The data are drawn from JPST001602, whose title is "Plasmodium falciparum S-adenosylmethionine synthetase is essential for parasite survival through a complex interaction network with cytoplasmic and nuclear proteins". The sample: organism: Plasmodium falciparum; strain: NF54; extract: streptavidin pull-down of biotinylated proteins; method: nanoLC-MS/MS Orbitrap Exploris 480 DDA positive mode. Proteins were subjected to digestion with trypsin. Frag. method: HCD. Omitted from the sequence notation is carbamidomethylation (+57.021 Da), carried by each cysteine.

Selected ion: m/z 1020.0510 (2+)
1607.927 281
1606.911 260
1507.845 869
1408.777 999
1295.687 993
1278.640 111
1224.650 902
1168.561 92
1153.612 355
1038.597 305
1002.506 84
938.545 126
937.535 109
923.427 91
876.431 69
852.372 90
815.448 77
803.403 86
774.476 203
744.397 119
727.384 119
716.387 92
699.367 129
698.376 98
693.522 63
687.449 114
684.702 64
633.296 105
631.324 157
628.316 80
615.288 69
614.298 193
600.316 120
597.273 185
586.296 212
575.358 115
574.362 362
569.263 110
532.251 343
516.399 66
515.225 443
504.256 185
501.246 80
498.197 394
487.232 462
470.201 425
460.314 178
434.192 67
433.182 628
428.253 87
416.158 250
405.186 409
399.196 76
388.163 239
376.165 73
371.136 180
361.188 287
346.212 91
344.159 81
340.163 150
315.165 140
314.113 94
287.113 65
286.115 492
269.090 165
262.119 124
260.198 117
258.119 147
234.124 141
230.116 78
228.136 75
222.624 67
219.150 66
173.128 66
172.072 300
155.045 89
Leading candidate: GNNFVVLAADTYSINSIIK, probability 0.99
Modifications: none | Intensity explained: 71% | Bond coverage: 15 of 18 | Order not fixed by the main ion series: G1-N2, S16-I17, I18-K19
Explained peaks:
* 260.198 = y2
* 460.314 = y4
* 574.362 = y5
* 687.449 = y6
* 774.476 = y7
* 937.535 = y8
* 1038.597 = y9
* 1153.612 = y10
* 1224.650 = y11
* 1295.687 = y12
* 1408.777 = y13
* 1507.845 = y14
* 1606.911 = y15
* 172.072 = b2
* 286.115 = b3
* 433.182 = b4
* 532.251 = b5
* 631.324 = b6
* 744.397 = b7
* 815.448 = b8
* 155.045 = b2-NH3
* 269.090 = b3-NH3
* 416.158 = b4-NH3
* 515.225 = b5-NH3
* 614.298 = b6-NH3
* 727.384 = b7-NH3
* 258.119 = a3
* 405.186 = a4
* 504.256 = a5
* 228.136 = IN internal
* 234.124 = NF-CO internal
* 262.119 = NF internal
* 315.165 = SIN internal
* 346.212 = FVV internal
* 361.188 = NFV internal
* 376.165 = NNF internal
* 428.253 = INSI internal
* 938.545 = y8 M+1
* 1607.927 = y15 M+1